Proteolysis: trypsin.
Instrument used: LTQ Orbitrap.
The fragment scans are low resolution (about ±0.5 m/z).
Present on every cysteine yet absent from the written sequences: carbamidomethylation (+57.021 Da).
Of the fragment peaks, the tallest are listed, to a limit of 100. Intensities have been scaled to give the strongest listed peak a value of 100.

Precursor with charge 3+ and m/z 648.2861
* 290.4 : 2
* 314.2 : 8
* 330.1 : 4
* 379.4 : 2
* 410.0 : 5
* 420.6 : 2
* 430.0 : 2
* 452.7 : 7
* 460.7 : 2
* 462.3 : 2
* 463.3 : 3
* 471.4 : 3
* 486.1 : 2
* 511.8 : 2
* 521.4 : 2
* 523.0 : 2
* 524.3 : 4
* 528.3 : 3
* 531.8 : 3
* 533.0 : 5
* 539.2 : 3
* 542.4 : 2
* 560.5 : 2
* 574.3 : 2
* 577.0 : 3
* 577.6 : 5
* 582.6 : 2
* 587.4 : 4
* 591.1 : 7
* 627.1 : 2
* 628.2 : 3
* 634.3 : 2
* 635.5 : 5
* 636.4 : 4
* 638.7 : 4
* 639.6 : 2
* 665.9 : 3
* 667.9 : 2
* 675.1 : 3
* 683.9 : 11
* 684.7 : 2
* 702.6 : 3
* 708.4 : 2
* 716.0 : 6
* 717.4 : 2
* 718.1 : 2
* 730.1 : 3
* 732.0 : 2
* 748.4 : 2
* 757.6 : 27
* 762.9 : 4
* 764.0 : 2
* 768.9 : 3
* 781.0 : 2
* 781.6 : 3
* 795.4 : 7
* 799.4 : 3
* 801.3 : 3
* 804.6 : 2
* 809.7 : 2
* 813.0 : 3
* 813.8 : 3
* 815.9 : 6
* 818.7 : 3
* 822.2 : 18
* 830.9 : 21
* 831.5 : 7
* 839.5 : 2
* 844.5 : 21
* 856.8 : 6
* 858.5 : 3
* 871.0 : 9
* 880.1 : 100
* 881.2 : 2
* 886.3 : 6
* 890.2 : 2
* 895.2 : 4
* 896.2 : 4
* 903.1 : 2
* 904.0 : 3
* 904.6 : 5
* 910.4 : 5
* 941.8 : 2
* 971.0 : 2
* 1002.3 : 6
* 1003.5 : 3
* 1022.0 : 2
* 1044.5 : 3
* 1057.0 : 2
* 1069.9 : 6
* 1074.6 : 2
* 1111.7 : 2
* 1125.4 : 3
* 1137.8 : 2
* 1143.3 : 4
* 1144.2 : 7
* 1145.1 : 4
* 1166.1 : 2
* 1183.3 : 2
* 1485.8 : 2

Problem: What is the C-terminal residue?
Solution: D = aspartate.

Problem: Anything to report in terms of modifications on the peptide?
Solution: Yes, the peptide bears oxidation on M16 and phosphorylation on S18.

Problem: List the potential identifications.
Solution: ALAGSKPSTKPAADAM[+15.9949]ES[+79.9663]D
Posterior probability: 99%

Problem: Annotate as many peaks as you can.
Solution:
ion	m/z
y3	430.0
y9	1002.3
y15++	815.9
y16++	844.5
y17++	880.1
b6	528.3
b10++	471.4
b13++	591.1
b15++	683.9
b16++	757.6
b17++	822.2
y17-H3PO4++	830.9
y17-H2O++	871.0
y9 isotope	1003.5

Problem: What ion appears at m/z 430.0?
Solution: m/z 430.0 corresponds to y3, i.e. the last 3 residues (ESD), charge 1+.

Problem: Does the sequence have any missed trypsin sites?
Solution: Zero.